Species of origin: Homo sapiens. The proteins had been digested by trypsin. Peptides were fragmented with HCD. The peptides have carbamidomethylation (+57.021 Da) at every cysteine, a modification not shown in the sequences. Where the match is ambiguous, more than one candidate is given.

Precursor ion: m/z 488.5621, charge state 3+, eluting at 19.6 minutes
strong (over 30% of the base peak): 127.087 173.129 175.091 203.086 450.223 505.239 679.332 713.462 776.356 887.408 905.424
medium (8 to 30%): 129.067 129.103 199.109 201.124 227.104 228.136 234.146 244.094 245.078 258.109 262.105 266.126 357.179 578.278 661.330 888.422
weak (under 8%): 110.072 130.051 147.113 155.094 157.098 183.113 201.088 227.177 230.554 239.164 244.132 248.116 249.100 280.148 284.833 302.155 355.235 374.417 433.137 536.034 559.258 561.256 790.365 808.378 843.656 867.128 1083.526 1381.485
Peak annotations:
y1: 147.113
y2: 234.146
y4: 450.223
y5: 578.278
y6: 679.332
y7: 808.378
y8: 905.424
b2: 203.086
b3: 302.155
b6: 559.258
y1-18: 129.103
y5-17: 561.256
y6-18: 661.330
y7-18: 790.365
y8-18: 887.408
a2: 175.091
VGA internal: 228.136
GAE internal: 258.109
VGAE internal: 357.179
Top hit: AMVGAEPETQSESK
Match confidence: 99%
Alternatives: -
Error: +2.4 ppm
Share of listed intensity explained: 47%
Organism: Homo sapiens
Measured neutral mass: 1462.664 Da
Stretches of unproven order: A1-M2, G4-E6, S11-E12